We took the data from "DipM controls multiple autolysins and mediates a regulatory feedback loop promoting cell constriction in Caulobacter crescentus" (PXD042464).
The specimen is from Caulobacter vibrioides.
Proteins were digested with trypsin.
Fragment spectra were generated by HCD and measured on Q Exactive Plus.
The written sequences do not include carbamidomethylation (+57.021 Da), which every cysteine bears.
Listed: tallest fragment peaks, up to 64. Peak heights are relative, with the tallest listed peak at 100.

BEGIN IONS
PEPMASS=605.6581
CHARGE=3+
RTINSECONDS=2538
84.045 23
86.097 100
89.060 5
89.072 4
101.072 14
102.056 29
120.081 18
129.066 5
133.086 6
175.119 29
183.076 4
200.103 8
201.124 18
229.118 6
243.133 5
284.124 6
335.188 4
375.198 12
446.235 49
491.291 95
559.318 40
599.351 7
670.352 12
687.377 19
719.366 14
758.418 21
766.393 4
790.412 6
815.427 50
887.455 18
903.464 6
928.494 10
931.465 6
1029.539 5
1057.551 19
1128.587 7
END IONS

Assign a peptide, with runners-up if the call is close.
LSRIETDLEAQLAAER, almost certain

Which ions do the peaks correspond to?
imm(E-H2O) at 84.05; imm(L/I) at 86.10; imm(Q) at 101.07; imm(E) at 102.06; y1 at 175.12; int AQ at 200.10; b2 at 201.12; int DL at 229.12; int IE at 243.13; y6-H2O²⁺ at 335.19; y3 at 375.20; y4 at 446.24; y5 at 559.32; b5 at 599.35; y6-NH3 at 670.35; y6 at 687.38; y7 at 758.42; b7 at 815.43; y8 at 887.46; b9 at 1057.55; b10 at 1128.59

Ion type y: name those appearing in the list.
y1, y3, y4, y5, y6, y7 and y8.